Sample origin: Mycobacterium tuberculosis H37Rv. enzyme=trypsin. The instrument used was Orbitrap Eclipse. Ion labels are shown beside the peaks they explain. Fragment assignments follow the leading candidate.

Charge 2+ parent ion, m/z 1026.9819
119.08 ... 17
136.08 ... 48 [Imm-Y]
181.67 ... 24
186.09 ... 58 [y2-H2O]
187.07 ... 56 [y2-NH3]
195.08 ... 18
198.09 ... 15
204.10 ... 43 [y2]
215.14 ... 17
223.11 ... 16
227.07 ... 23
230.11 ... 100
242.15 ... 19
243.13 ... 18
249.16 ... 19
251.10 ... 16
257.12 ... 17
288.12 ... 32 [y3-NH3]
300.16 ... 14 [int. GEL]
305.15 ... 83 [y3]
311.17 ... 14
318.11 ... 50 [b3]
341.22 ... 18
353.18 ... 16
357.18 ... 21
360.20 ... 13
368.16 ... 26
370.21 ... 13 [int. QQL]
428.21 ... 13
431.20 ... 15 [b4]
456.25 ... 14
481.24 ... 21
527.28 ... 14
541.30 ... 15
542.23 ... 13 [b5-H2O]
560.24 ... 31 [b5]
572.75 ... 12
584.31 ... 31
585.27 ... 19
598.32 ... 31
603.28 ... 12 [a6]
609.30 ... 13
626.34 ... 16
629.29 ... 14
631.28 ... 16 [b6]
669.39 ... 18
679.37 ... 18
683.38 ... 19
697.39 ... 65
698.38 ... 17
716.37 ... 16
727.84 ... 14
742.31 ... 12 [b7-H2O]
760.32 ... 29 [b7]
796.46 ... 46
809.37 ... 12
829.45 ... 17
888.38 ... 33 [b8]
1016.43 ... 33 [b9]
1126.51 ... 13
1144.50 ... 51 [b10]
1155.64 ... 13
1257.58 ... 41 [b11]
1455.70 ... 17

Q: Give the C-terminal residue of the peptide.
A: Glycine [G].

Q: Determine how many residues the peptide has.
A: 18 amino acid residues.

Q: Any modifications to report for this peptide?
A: None.

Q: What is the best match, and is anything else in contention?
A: {"MGELEAEQQQLQSYITQG": "near certain"}